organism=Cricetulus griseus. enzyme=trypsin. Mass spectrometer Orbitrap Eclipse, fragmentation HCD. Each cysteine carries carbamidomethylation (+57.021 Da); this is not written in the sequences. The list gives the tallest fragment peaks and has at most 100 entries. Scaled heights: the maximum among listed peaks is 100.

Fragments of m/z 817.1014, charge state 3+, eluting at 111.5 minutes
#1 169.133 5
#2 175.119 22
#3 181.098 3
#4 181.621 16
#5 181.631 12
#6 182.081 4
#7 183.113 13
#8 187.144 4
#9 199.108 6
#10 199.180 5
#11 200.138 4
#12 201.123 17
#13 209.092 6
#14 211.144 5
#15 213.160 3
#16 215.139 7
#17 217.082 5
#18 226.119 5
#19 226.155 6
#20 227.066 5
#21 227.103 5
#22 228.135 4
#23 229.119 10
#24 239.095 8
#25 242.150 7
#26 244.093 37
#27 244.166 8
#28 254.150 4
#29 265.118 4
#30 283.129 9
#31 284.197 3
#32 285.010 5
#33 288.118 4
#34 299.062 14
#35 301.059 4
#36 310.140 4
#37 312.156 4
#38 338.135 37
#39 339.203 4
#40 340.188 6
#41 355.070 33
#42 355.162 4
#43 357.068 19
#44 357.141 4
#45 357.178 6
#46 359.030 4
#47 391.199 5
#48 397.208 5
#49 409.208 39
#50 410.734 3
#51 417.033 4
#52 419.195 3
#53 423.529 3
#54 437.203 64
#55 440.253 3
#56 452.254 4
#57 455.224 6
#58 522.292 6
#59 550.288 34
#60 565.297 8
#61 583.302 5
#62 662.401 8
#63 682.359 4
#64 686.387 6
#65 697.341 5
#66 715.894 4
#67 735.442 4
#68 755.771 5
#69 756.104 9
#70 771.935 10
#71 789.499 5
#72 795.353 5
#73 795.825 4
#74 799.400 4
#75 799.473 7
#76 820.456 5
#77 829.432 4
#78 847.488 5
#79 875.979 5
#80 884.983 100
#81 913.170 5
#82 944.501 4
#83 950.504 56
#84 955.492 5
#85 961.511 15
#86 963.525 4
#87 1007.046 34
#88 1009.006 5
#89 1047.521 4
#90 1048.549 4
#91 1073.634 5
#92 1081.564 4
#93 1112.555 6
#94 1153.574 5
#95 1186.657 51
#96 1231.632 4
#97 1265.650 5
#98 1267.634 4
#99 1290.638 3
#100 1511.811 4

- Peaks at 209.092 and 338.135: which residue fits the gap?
  A residue mass of 129.043, that of glutamate (E), matches the observed gap of 129.043.

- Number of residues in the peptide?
  The peptide has 22 residues.

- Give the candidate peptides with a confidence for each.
  (pyro)-QPEVLMPELGSVPKPSDFQVLR
Conf.: 99%
Competing matches: none close

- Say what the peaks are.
  y1 = 175.12; a2 = 181.10; PE-28 internal = 199.11; QV-28 internal = 200.14; EV-28 internal = 201.12; b2 = 209.09; VL internal = 213.16; PK internal = 226.16; PE internal = 227.10; QV internal = 228.14; EV internal = 229.12; a3 = 310.14; b3 = 338.14; PEL internal = 340.19; PELG internal = 397.21; a4 = 409.21; b4-18 = 419.20; b4 = 437.20; a5 = 522.29; b5 = 550.29; y5 = 662.40; y14(2+) = 771.94; y16-18(2+) = 875.98; y16(2+) = 884.98; y17(2+) = 950.50; y8 = 961.51; y18(2+) = 1007.05; y10 = 1186.66